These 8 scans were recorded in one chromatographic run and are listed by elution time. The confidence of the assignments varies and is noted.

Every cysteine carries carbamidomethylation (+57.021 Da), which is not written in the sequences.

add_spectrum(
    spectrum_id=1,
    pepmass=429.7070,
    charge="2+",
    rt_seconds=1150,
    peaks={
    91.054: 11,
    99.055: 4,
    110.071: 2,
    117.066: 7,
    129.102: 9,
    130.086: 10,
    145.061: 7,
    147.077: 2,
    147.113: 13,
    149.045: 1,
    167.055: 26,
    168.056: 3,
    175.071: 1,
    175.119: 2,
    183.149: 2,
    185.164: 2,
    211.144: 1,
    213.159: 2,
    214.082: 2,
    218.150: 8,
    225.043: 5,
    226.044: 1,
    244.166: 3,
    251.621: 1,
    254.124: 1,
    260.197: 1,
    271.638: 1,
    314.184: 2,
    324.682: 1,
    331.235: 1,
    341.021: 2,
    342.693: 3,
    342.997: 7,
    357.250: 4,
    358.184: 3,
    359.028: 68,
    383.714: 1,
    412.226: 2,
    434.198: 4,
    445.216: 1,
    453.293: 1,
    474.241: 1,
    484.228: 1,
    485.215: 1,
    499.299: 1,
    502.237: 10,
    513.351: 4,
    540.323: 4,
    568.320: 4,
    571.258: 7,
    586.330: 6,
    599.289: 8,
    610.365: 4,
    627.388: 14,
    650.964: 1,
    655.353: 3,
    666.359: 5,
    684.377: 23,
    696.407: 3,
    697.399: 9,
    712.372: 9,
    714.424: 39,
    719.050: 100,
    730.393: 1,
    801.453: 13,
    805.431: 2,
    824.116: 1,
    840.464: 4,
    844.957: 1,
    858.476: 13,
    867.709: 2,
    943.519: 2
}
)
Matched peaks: -
Peptide: no peptide assigned
Neutral mass: 857.399 Da

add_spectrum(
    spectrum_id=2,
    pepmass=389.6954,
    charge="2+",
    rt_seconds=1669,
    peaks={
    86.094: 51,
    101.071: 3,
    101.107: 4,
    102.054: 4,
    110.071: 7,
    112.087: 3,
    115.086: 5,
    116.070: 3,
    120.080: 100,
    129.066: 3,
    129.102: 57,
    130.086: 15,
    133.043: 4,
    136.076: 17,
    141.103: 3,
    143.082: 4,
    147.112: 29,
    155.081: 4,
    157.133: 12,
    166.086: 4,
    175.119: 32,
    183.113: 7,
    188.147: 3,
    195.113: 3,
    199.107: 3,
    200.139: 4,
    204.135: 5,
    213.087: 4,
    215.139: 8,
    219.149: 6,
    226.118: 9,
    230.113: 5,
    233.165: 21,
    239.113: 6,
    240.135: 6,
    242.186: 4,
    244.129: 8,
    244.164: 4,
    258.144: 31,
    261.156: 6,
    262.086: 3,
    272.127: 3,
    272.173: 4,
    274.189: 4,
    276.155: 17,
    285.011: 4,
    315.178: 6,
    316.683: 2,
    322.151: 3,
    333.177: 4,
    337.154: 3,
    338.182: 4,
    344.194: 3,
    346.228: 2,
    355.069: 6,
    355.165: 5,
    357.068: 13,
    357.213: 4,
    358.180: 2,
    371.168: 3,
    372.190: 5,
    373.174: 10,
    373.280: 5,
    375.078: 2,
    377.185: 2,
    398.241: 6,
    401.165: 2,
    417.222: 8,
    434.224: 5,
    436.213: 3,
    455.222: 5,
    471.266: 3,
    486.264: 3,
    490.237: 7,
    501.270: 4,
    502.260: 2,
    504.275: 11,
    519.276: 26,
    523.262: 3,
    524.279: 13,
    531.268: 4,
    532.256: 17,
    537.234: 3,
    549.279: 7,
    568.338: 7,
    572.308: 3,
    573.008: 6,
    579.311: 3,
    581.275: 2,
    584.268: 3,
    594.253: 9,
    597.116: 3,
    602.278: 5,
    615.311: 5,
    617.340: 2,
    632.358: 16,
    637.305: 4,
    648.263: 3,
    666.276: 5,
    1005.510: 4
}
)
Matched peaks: -
Peptide: no reliable match
Neutral mass: 777.376 Da

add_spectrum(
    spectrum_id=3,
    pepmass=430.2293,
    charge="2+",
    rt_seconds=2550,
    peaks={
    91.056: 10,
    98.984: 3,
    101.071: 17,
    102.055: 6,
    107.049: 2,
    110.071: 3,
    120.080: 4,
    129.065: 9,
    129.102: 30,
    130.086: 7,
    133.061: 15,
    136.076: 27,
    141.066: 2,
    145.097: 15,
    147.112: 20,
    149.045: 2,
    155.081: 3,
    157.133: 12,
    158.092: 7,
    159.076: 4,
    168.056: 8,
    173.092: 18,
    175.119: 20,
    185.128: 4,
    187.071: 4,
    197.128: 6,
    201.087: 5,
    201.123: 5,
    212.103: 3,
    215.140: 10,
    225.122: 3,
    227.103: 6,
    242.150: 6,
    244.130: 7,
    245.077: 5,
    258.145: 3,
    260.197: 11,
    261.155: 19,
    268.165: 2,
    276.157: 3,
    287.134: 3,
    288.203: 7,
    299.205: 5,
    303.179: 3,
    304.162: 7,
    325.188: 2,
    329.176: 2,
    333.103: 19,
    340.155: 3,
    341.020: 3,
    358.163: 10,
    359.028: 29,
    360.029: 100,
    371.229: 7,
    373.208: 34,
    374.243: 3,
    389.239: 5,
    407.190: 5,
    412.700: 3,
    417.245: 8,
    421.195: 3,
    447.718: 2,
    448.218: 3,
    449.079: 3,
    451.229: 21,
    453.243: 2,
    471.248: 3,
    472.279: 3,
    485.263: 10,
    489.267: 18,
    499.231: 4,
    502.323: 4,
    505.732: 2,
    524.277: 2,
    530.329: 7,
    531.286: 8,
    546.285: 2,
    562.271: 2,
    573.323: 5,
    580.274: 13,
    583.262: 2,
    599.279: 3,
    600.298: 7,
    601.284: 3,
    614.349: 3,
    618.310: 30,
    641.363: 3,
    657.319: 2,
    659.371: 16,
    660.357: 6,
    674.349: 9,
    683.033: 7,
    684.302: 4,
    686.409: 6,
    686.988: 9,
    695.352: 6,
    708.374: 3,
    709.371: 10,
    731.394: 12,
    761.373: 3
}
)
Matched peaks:
- a2, 101.071
- E immonium, 102.055
- b2, 129.065
- y1-H2O, 129.102
- y1-NH3, 130.086
- y1, 147.112
- b3, 242.150
- y2-NH3, 244.130
- y2, 261.155
- y3, 374.243
- y4, 489.267
- y5-H2O, 600.298
- y5-NH3, 601.284
- y5, 618.310
- y6, 731.394
Peptide: GALEDINK
Certainty: high
Theoretical neutral mass: 858.4447 Da; Share of listed intensity explained: 23%; Neutral mass: 858.444 Da

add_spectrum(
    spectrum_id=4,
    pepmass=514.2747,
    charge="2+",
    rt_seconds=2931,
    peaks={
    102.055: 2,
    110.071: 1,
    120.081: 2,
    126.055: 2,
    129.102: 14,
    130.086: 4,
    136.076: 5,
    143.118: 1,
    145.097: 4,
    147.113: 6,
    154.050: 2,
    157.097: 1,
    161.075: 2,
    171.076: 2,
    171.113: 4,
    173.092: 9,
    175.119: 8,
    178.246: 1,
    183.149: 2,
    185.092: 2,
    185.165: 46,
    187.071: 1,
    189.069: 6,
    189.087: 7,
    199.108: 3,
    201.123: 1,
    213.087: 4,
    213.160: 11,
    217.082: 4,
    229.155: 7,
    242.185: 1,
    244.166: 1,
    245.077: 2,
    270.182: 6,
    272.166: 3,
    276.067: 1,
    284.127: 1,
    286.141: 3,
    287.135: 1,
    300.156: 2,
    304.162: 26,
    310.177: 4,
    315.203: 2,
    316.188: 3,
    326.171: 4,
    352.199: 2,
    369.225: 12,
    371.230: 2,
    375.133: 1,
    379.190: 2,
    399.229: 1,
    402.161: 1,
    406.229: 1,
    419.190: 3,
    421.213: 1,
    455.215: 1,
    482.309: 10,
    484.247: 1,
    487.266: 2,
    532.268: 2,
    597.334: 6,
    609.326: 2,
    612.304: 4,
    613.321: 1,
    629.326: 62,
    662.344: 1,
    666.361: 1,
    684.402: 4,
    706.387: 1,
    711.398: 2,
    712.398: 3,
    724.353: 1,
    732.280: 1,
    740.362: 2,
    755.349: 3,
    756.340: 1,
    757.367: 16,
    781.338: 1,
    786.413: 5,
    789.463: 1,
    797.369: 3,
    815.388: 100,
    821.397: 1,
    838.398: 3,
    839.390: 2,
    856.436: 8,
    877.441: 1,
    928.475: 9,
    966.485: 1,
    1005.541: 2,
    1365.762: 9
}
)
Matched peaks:
- E immonium, 102.055
- y1-H2O, 129.102
- y1-NH3, 130.086
- y1, 147.113
- int. VG, 157.097
- a2, 185.165
- int. GE, 187.071
- b2, 213.160
- a3, 242.185
- y2, 244.166
- b3, 270.182
- int. VGE, 286.141
- y3, 315.203
- a4, 371.230
- b4, 399.229
- y6-NH3, 612.304
- y6, 629.326
- y7-H2O, 740.362
- y8, 815.388
Peptide: IVGEAQDAPK
Certainty: very low
Other possibilities: IVEGAQDAPK [very low]
The order of two neighbouring residues is in doubt.
Neutral mass: 1026.535 Da

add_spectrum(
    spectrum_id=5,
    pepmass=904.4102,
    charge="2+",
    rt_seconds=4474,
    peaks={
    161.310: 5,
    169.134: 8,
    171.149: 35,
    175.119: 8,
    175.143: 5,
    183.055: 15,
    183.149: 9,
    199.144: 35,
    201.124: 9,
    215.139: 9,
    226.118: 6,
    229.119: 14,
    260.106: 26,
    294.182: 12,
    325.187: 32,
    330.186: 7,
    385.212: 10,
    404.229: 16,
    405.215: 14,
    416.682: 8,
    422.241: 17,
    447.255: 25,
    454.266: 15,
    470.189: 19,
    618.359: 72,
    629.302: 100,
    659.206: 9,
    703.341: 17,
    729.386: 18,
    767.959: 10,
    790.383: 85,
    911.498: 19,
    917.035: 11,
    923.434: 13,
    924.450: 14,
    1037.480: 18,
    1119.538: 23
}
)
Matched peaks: -
Peptide: not identified
Neutral mass: 1806.806 Da

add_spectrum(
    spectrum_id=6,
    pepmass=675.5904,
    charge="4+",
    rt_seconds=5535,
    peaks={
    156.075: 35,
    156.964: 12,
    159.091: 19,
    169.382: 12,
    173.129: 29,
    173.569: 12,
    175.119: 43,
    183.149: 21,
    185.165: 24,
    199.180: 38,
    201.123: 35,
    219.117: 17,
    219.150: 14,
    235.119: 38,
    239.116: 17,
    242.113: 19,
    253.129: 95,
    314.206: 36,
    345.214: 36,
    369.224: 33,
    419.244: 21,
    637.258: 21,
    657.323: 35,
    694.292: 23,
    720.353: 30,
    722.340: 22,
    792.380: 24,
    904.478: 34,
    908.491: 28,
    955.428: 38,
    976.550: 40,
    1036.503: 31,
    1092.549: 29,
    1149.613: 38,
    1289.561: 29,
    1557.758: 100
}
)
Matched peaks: -
Peptide: no confident match
Neutral mass: 2698.332 Da

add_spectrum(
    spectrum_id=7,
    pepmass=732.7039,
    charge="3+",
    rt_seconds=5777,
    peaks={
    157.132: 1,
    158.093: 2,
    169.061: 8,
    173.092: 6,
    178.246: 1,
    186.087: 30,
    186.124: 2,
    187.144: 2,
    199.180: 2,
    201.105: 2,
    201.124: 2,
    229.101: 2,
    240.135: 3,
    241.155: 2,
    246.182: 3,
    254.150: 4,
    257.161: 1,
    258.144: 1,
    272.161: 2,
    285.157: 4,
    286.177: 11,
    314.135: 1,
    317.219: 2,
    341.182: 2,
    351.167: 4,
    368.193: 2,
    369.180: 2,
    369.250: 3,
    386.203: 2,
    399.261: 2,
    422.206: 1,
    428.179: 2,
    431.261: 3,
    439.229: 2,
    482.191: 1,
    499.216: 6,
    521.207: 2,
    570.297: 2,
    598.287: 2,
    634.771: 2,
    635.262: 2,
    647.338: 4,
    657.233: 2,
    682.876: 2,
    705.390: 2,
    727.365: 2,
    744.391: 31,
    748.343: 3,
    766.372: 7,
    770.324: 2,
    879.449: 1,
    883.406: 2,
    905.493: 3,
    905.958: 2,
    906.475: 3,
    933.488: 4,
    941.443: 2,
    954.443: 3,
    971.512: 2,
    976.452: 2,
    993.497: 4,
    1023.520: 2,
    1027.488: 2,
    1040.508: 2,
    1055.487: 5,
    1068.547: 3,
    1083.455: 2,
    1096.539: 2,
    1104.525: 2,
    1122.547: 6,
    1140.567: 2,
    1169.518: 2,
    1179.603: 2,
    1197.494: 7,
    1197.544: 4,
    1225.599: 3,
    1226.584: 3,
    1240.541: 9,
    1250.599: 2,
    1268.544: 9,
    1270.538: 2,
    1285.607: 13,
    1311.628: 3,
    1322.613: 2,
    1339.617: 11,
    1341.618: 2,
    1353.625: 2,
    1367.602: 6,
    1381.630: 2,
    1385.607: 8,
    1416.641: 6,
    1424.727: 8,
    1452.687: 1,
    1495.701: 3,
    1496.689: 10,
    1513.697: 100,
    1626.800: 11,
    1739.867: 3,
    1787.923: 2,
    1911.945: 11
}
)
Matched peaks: -
Peptide: unknown
Neutral mass: 2195.090 Da

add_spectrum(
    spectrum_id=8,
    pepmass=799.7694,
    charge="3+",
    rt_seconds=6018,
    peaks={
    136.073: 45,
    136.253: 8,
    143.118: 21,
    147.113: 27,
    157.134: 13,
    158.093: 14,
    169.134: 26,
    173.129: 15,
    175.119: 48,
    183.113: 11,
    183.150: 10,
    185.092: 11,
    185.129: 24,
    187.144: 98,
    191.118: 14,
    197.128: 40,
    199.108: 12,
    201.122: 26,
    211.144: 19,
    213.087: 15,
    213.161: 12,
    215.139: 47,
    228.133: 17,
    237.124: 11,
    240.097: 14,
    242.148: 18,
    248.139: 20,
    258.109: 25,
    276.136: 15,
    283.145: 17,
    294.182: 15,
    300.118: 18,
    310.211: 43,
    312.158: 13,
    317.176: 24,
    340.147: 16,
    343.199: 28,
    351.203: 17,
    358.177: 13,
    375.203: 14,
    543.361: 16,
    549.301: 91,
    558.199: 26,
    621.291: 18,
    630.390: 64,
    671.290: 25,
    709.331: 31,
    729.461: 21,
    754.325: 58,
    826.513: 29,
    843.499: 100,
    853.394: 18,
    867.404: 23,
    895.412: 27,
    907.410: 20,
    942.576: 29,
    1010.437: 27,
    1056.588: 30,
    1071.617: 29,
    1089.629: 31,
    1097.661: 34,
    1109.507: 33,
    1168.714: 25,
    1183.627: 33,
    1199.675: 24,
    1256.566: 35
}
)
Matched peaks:
- y1-NH3, 158.093
- y1, 175.119
- a2, 187.144
- b2-H2O, 197.128
- b2, 215.139
- int. PSD, 300.118
- b3-H2O, 310.211
- y5, 543.361
- y6, 630.390
- int. PSDEEL, 671.290
- y7, 729.461
- y8, 843.499
- b8-H2O, 867.404
- y9, 942.576
- y10, 1071.617
- y11, 1199.675
Peptide: ITIPSDEELTVQEVNVSGVVLR
Certainty: high
Theoretical neutral mass: 2396.2799 Da; Share of listed intensity explained: 36%; Neutral mass: 2396.286 Da
Looks chimeric with: TIQFVDWCPTGFK, charge 2, m/z 799.89; its peaks: y1 147.113, y2 294.182, b3 343.199, y3 351.203, y5 549.301, y6 709.331, y7 895.412, y8 1010.437, y9 1109.507

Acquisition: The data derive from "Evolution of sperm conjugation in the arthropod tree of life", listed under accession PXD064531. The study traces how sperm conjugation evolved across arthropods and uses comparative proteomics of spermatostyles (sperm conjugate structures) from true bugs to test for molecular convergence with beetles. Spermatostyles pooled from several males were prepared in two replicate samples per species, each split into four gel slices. Sample details: organism: Cuerna striata; material: spermatostyles (pooled from several males); extract: SDS-PAGE gel slice, in-gel tryptic digest; fraction: gel slice 3. enzyme=trypsin. The spectra were recorded on Orbitrap Fusion Lumos.